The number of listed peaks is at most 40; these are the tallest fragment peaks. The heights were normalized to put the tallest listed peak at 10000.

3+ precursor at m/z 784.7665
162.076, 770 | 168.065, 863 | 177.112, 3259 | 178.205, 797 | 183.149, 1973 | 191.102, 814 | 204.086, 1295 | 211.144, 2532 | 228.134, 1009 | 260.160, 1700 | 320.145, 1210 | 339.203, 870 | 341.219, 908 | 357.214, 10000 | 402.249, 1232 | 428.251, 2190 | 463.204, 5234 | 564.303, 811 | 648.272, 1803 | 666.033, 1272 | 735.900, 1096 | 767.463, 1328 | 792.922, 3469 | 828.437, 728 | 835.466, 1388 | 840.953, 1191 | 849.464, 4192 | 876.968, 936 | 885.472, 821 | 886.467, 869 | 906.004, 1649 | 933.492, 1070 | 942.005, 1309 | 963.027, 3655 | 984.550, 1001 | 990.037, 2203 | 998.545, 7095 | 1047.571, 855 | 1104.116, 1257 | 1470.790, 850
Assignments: [(260.160, "y2 +LQ"), (357.214, "y3 +P"), (428.251, "y4 +A"), (886.467, "b8"), (1470.790, "b13"), (735.900, "b13^2"), (792.922, "b14^2 +N"), (849.464, "b15^2 +I"), (906.004, "b16^2 +I"), (963.027, "b17^2 +N"), (998.545, "b18^2 +A"), (339.203, "y3-H2O"), (840.953, "b15-NH3^2"), (990.037, "b18-NH3^2"), (183.149, "int(PL-CO)"), (211.144, "int(PL)"), (228.134, "int(NL)"), (341.219, "int(LIN)")]
What it could be:
  TASDNLRKETQLINIINAPLQ | 90%
Mods: none; Elemental formula: C101H174N30O34; Monoisotopic mass: 2351.2809 Da; Precursor mass error: -1.4 ppm; Intensity explained: 61%; Cleavages seen: 8 of 20; Taxon: Physcomitrium patens; Neutral mass: 2351.278 Da

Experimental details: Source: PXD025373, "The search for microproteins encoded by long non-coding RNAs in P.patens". Sample species: Physcomitrium patens. Peptidomic mass spectrometry of the moss Physcomitrella patens was used to validate translation of small open reading frames predicted in long non-coding RNAs. The experiment did not involve protease digestion of the sample. MS/MS on Q Exactive HF, fragmentation by HCD.